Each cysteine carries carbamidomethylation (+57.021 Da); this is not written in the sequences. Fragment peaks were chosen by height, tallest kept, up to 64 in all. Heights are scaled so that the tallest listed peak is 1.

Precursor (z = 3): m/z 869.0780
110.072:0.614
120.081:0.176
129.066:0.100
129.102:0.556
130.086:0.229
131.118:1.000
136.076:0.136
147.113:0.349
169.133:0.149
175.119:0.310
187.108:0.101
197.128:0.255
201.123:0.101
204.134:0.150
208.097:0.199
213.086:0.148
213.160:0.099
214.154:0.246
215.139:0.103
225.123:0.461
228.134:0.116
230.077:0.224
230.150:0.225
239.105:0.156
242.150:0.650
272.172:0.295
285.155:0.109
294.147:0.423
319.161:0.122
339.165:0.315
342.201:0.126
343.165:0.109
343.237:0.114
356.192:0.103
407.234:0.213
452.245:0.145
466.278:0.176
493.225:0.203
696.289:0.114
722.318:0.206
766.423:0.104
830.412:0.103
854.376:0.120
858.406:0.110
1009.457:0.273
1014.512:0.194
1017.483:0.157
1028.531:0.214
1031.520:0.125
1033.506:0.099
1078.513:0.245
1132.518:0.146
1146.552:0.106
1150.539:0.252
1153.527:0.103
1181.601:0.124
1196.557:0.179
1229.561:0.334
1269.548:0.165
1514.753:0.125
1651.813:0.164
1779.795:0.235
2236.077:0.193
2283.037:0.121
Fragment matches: y1 +K = 147.113 | y2 +M[Oxidation] = 294.147 | y3 +L = 407.234 | y6 +M[Oxidation]YL = 830.412 | b2 +LQ = 242.150 | y1-H2O = 129.102 | y1-NH3 = 130.086 | y2-CH4SO = 230.150 | y8-NH3 = 1078.513 | y9-CH4SO = 1146.552 | b2-NH3 = 225.123 | b7-NH3 = 696.289 | a2 = 214.154 | H immonium = 110.072 | F immonium = 120.081 | Y immonium = 136.076
Candidate sequences:
* LQGDANNLHGFEVDQHM[Oxidation]YLLM[Oxidation]K, high
Chemical formula: C113H173N31O36S2; Backbone bonds with an ion: 5 of 21; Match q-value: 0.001; Neutral mass: 2604.212 Da; Residues whose order the peaks leave open: L1-Q2, G3-H16, M17-L19

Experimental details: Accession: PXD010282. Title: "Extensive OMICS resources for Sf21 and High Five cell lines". The study's record names Spodoptera frugiperda and Trichoplusia ni. Recorded for this sample: strain: Sf21; material: cells; extract: tryptic peptides, high pH reversed-phase prefractionated; method: MaxQuant Andromeda peak list, HCD FTMS. The protein sample was treated with trypsin for digestion. Multiply charged fragments may be listed at their singly charged m/z, since the data were charge-deconvoluted.